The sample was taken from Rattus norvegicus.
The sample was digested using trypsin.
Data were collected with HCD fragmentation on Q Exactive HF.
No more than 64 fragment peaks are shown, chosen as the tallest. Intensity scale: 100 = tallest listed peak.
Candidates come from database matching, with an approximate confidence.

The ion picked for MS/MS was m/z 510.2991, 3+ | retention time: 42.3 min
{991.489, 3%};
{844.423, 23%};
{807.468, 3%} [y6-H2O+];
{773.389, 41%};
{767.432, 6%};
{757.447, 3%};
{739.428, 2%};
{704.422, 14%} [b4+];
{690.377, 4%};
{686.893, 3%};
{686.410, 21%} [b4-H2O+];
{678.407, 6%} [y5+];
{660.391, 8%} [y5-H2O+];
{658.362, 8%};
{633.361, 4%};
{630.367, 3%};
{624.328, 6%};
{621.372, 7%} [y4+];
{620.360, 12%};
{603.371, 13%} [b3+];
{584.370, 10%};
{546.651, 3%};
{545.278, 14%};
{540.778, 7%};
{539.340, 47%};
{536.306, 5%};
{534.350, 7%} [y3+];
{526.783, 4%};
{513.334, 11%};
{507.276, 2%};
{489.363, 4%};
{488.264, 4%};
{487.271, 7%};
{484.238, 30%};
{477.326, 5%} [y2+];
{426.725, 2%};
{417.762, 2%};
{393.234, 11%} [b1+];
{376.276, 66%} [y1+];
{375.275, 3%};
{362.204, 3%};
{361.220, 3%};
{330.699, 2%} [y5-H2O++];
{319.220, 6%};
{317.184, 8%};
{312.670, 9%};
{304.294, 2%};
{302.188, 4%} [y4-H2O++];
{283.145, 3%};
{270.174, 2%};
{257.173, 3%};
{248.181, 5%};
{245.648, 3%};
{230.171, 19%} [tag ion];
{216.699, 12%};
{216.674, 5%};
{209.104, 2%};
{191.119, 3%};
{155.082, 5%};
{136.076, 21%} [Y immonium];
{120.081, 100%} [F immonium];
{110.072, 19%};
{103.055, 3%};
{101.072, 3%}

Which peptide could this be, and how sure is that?
#1 (tmt)-YPLTFGSGTK(tmt) - 0.99

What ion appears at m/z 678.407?
m/z 678.407 is identified as y5+, representing the last 5 residues (GSGTK), charge 1+.

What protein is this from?
Anti-F4/80 kappa light chain variable region (A0A142BM04), residues 125 to 134.